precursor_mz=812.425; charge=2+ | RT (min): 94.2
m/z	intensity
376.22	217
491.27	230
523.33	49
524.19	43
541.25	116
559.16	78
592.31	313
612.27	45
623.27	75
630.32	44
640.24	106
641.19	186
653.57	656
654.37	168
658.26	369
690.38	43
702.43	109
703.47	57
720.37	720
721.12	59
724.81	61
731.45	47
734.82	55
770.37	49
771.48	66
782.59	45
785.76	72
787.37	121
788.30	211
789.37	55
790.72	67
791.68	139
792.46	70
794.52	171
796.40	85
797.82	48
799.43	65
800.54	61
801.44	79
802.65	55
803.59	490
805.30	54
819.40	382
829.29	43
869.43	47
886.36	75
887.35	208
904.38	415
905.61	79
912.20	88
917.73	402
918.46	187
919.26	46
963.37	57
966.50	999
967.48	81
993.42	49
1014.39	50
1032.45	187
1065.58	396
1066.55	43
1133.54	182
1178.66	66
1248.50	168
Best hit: NEDSLVFVQTDK[TMT6plex]
Posterior probability: 99%
Competing matches: n/a
Mods: a TMT 6/10/11-plex tag on K12
Matched intensity: 67%
Cleavages seen: 8 of 11
Protein match: Alpha-2-macroglobulin (A2M, P01023)
Protein positions: 124-135
Precursor neutral mass: 1622.835 Da
Stretches of unproven order: N1-S4
Assigned peaks:
966.50  y6+
720.37  y4+
803.59  prec-H2O++
904.38  b8+
1065.58  y7+
819.40  y5+
658.26  b6+
592.31  y3+
491.27  y2+
376.22  y1+
788.30  b7-NH3+
887.35  b8-NH3+
1032.45  b9+
641.19  b6-NH3+
1133.54  b10+
1248.50  b11+
787.37  b7-H2O+
541.25  b5-H2O+
702.43  y4-H2O+
640.24  b6-H2O+
967.48  y6+ M+1
801.44  y5-H2O+
559.16  b5+
886.36  b8-H2O+
1178.66  y8+
703.47  y4-H2O+ M+1
789.37  b7-NH3+ M+1
805.30  b7+
1014.39  b9-H2O+
630.32  a6+
1066.55  y7+ M+1

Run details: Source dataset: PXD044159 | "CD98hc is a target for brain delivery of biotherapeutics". Organism(s): Homo sapiens. Proteins were proteolysed with trypsin. Fragmentation: CID; instrument: Orbitrap Fusion. The fragment scans are low resolution (about ±0.5 m/z).